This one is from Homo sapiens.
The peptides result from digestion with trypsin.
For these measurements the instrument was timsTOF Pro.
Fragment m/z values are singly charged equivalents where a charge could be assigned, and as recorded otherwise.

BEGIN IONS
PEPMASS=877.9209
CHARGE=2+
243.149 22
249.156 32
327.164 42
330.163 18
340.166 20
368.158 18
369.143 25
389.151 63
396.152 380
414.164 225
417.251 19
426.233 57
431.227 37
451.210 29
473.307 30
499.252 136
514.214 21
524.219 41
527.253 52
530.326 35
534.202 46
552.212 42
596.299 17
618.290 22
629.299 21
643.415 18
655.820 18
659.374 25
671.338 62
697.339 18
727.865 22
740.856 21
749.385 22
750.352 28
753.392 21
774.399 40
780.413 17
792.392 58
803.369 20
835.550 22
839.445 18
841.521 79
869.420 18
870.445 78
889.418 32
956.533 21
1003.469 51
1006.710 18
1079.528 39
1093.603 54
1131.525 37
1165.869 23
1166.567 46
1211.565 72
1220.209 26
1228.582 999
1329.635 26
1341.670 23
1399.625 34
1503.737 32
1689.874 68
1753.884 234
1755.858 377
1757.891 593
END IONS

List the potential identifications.
YSYIPQNDDELELR (90%)

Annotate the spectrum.
417.251	y3
530.326	y4
659.374	y5
774.399	y6
889.418	y7
1003.469	y8
1131.525	y9
1228.582	y10
1341.670	y11
671.338	y11^2
414.164	b3
527.253	b4
1211.565	y10-NH3
396.152	b3-H2O
499.252	a4

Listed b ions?
b3 and b4.

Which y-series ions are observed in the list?
y3, y4, y5, y6, y7, y8, y9, y10 and y11.

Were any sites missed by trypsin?
No site was missed.